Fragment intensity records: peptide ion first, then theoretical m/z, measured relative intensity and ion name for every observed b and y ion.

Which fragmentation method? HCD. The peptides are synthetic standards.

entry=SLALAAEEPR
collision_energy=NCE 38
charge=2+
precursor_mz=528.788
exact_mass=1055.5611
m/z abundance assignment
175.119 9 y1
201.123 100 b2
272.172 100 y2
385.245 3 b4
401.214 13 y3
530.257 14 y4
601.294 52 y5
672.331 95 y6
785.415 46 y7
856.452 63 y8

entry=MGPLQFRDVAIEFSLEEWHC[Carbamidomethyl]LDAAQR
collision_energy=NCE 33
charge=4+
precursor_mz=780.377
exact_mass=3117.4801
m/z abundance assignment
175.119 27 y1
189.069 16 b2
286.122 24 b3
303.178 9 y2
374.215 16 y3
399.206 6 b4
445.252 100 y4
473.234 17 b8^2+
485.730 53 y8^2+
522.768 12 b9^2+
527.265 4 b5
558.287 18 b10^2+
560.279 35 y5
578.769 25 y9^2+
614.829 6 b11^2+
643.291 17 y10^2+
673.363 37 y6
679.350 5 b12^2+
707.812 24 y11^2+
764.354 26 y12^2+
807.870 42 y13^2+
815.725 2 y20^3+
816.049 3 b20^3+
830.434 9 b7
833.393 100 y7
864.748 7 y21^3+
881.404 38 y14^2+
907.434 9 y22^3+
939.444 3 b24^3+
945.129 6 y23^3+
945.461 22 b8
945.926 19 y15^2+
970.452 78 y8
977.480 8 y24^3+
996.487 15 y25^3+
1002.468 10 y16^2+
1037.986 3 y17^2+
1044.530 9 b9
1115.567 42 b10
1156.532 30 y9
1228.651 10 b11
1285.574 16 y10
1357.693 7 b12
1414.617 11 y11
1527.701 2 y12
1614.733 3 y13

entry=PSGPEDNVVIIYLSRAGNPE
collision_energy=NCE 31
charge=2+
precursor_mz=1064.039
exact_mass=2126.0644
m/z abundance assignment
185.092 5 b2
242.114 7 b3
245.113 52 y2
359.156 5 y3
468.209 26 b5
487.215 3 y5
583.236 52 b6
643.316 11 y6
697.279 20 b7
730.348 38 y7
796.347 53 b8
820.936 3 b15^2+
843.432 38 y8
856.454 3 b16^2+
895.416 32 b9
941.987 21 b18^2+
943.486 4 y17^2+
971.997 4 y18^2+
1006.495 100 y9
1008.500 36 b10
1119.579 91 y10
1121.584 27 b11
1232.663 97 y11
1284.647 6 b12
1331.732 92 y12
1430.800 20 y13
1544.843 21 y14
1659.870 7 y15

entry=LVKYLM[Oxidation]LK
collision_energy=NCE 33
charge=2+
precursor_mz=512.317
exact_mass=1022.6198
m/z abundance assignment
147.113 14 y1
213.160 24 b2
260.197 9 y2
341.255 2 b3
406.241 81 y6^2+
407.232 21 y3
455.775 23 y7^2+
504.318 8 b4
520.316 34 y4
617.402 2 b5
683.380 97 y5
764.438 3 b6
811.475 100 y6
910.543 13 y7

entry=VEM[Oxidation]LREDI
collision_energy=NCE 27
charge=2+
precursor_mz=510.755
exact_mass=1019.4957
m/z abundance assignment
132.102 18 y1
229.118 47 b2
247.129 9 y2
376.154 8 b3
445.208 13 b7^2+
461.221 10 y7^2+
532.273 20 y4
645.357 29 y5
774.381 11 b6
792.392 100 y6
889.408 16 b7
921.435 52 y7

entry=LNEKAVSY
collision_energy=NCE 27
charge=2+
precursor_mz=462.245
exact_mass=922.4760
m/z abundance assignment
182.081 100 y1
228.134 19 b2
269.113 55 y2
357.177 5 b3
368.182 3 y3
405.703 2 y7^2+
485.272 4 b4
556.309 11 b5
567.314 11 y5
655.377 26 b6
696.356 37 y6
742.409 29 b7
810.399 44 y7

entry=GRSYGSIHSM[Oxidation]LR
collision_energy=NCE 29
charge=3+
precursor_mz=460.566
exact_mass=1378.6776
m/z abundance assignment
175.119 16 y1
214.130 3 b2
288.203 7 y2
301.162 2 b3
304.643 5 b6^2+
330.168 100 y5^2+
386.710 6 y6^2+
429.714 54 b8^2+
430.226 32 y7^2+
435.238 11 y3
458.737 6 y8^2+
464.225 5 b4
473.230 15 b9^2+
521.247 8 b5
522.270 86 y4
540.269 4 y9^2+
546.748 8 b10^2+
583.785 9 y10^2+
603.290 4 b11^2+
608.279 60 b6
659.329 34 y5
721.363 76 b7
772.413 1 y6

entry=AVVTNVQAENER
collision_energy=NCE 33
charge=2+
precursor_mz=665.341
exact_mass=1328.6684
m/z abundance assignment
171.113 72 b2
175.119 14 y1
270.181 26 b3
304.162 4 y2
371.229 10 b4
373.675 3 y6^2+
418.204 20 y3
480.231 2 y8^2+
485.272 8 b5
530.755 2 y9^2+
547.247 17 y4
584.340 9 b6
618.284 50 y5
746.343 100 y6
845.411 51 y7
959.454 55 y8
1060.502 92 y9
1159.570 36 y10